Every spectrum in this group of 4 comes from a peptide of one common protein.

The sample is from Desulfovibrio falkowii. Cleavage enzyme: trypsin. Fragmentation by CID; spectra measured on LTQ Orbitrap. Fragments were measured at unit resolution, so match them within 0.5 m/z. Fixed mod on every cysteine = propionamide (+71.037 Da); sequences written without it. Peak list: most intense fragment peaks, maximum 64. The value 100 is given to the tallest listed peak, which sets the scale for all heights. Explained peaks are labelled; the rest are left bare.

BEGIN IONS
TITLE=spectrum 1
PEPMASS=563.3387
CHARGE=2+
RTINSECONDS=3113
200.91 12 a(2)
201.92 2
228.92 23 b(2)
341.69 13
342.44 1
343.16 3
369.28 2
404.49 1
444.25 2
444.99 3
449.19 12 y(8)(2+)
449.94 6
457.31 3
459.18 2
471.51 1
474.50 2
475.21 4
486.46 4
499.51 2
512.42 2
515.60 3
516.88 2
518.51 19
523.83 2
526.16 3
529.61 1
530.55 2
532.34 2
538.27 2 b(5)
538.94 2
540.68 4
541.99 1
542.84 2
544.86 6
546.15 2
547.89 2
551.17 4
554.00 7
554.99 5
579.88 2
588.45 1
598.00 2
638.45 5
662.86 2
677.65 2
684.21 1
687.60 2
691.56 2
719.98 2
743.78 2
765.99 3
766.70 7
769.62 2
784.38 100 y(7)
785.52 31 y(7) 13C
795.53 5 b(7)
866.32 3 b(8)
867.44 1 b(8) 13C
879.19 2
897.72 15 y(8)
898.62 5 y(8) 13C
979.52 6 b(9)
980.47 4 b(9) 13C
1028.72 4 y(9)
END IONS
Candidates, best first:
1) PMIPVKEAIK (confidence 99%)

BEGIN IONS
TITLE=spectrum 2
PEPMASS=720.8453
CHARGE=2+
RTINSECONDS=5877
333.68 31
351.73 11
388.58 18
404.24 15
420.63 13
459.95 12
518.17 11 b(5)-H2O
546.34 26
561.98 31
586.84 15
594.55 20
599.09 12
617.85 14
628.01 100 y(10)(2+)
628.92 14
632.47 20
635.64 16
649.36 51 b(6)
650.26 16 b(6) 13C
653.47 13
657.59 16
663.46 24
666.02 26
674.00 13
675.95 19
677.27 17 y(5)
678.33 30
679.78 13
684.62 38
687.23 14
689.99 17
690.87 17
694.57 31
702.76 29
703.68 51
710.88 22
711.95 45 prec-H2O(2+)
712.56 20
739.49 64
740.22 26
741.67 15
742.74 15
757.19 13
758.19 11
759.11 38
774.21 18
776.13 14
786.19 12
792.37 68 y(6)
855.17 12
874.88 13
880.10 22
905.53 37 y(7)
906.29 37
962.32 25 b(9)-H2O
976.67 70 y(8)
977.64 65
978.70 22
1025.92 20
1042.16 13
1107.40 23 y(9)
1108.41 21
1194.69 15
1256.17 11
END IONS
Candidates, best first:
1) ADFMALDDTKWK (confidence 99%)

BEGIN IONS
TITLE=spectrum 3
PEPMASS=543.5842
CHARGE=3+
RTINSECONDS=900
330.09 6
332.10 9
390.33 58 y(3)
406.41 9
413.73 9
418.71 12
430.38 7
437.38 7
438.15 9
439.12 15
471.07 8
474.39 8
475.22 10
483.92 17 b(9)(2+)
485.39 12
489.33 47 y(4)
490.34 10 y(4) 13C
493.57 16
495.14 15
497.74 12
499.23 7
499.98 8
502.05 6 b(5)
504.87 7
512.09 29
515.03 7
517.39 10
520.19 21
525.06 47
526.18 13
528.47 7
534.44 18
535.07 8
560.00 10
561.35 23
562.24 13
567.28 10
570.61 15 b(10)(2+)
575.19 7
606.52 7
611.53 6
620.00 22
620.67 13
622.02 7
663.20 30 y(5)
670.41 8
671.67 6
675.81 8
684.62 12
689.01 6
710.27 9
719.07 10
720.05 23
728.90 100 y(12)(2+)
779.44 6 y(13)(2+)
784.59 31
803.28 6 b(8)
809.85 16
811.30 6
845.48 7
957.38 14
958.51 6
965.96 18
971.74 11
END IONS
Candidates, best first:
1) ATNSKGEDYCVTNR (confidence 99%)

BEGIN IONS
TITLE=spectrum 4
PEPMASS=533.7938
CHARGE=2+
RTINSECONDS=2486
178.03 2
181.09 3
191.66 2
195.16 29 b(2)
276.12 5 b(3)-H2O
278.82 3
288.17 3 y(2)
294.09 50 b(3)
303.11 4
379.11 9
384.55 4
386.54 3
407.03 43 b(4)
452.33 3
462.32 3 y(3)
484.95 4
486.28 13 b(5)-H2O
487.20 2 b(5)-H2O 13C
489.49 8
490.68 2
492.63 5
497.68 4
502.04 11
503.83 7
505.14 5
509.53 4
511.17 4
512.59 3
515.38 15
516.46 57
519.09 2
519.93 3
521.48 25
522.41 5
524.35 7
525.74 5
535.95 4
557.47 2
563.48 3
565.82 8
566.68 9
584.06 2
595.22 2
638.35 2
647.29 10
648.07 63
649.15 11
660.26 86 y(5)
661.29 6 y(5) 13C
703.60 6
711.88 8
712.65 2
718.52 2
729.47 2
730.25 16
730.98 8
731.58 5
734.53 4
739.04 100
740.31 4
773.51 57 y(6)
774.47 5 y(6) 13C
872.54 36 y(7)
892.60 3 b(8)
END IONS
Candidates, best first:
1) GHVIPTCLR (confidence 99%)

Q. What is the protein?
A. Adenylyl-sulfate reductase subunit alpha (aprA, A0ABQ0E4A1).

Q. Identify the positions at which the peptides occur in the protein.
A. PMIPVKEAIK (2-11), ATNSKGEDYCVTNR (299-312), GHVIPTCLR (326-334), ADFMALDDTKWK (624-635).

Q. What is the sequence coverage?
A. 45 of 662 residues (7%).